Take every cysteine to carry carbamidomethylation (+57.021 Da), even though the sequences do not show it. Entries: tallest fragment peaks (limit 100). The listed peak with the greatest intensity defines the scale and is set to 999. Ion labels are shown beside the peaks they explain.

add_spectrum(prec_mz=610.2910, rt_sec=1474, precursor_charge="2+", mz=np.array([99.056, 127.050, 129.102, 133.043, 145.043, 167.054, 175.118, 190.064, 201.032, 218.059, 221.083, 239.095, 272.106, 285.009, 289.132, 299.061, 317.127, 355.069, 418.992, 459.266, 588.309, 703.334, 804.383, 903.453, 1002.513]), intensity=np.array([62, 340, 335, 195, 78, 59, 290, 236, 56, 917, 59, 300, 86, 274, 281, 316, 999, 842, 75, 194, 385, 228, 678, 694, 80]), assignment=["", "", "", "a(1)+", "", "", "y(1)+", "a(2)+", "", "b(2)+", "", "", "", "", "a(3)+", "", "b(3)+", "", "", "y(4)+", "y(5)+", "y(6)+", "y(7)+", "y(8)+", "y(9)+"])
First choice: CGVVTDENVAR, probability 99%
Modifications: only the fixed ones
Chemical formula: C48H82N16O19S
Mass error: +1.0 ppm
Explained intensity: 64%
Backbone bonds with an ion: 7 of 10
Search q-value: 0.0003
Precursor neutral mass: 1218.567 Da
Stretches of unproven order: C1-G2, N8-A10

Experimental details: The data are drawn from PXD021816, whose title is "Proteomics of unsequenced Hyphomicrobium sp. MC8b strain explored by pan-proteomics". This one is from Hyphomicrobium sp. MC8b. Recorded for this sample: strain: MC8b; material: cells; medium: mineral minimal medium; time: exponential phase; genome: PRJEB40967. The peptides come from proteins digested with trypsin. Measured on Q Exactive HF.